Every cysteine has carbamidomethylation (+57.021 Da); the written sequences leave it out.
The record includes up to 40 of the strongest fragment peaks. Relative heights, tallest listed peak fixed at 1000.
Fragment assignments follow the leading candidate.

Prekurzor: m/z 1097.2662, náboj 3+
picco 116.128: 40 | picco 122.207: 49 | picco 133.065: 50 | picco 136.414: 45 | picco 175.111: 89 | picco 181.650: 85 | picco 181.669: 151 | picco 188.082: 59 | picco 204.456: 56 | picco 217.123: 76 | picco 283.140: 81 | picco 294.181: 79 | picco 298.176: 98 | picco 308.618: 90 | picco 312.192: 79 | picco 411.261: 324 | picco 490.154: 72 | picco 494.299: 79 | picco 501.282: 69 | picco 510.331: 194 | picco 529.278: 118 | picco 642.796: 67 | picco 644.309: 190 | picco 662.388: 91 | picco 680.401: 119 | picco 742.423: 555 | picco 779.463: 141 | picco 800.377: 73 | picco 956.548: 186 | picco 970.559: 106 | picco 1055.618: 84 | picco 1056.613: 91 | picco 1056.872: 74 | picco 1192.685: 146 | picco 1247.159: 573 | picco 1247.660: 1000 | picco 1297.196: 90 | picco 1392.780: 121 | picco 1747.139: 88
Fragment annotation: 742.423 -> y7 | 956.548 -> y9 +TI | 1055.618 -> y10 +V | 1192.685 -> y11 +H | 1392.780 -> y13 +AE | 1247.159 -> y25^2 | 298.176 -> b3 +VPT | 411.261 -> b4 +I | 510.331 -> b5 +V | 529.278 -> y5-NH3 | 680.401 -> b7-H2O | 779.463 -> b8-H2O | 283.140 -> int. PGGA | 294.181 -> int. PTI-H2O | 312.192 -> int. PTI | 1056.613 -> y10 M+1 | 1247.660 -> y25^2 M+1
Top candidate: VPTIVTSVPGGAFVDISSAVAEHVTIPVVASNR
Est. probability: 90%
Modified residues: none | Theoretical neutral mass: 3288.7718 Da | Intensity explained: 69% | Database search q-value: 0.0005 | Protein: Probable NADPH dependent 2,4-dienoyl-CoA reductase FadH (2,4-dienoyl coenzyme A reductase) (4-enoyl-CoA reductase) (fadH, O50431) | Protein positions: 259-291 | Taxon: Mycobacterium tuberculosis | Measured neutral mass: 3288.777 Da | Residues whose order the peaks leave open: V1-T3, T6-V8, P9-V20, A21-E22, T25-I26, P27-R33

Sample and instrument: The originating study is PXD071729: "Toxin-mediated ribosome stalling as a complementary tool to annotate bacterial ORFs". The analysed material came from Mycobacterium tuberculosis H37Rv. Digestion: trypsin. Measurements were performed with Orbitrap Eclipse as the instrument.